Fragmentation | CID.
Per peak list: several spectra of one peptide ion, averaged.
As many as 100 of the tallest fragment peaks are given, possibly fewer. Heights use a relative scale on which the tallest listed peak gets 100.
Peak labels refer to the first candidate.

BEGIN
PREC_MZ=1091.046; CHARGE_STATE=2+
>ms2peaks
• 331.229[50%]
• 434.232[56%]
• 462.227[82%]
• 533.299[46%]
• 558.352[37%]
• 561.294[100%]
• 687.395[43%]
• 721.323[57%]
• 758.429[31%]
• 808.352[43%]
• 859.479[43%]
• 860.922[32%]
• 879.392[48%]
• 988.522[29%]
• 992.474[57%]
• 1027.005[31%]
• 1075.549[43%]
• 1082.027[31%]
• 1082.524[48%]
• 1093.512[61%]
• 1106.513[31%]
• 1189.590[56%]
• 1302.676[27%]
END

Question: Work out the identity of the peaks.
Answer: y3 +AIK at 331.23; y5 +QV at 558.35; y6 +E at 687.40; y7 +A at 758.43; y8 +T at 859.48; y9 +E at 988.52; y10 +S at 1075.55; y11 +N at 1189.59; y12 +L at 1302.68; y19++ at 1027.01; b5 at 462.23; b6 +V at 561.29; b7 +C[Carbamidomethyl] at 721.32; b8 +S at 808.35; b9 +A at 879.39; b10 +L at 992.47; b11 +N at 1106.51; a5 at 434.23; a6 at 533.30; precursor-H2O++ at 1082.03; precursor-NH3++ at 1082.52

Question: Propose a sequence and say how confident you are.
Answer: GAYGIVC[Carbamidomethyl]SALNSETAEQVAIK - 0.99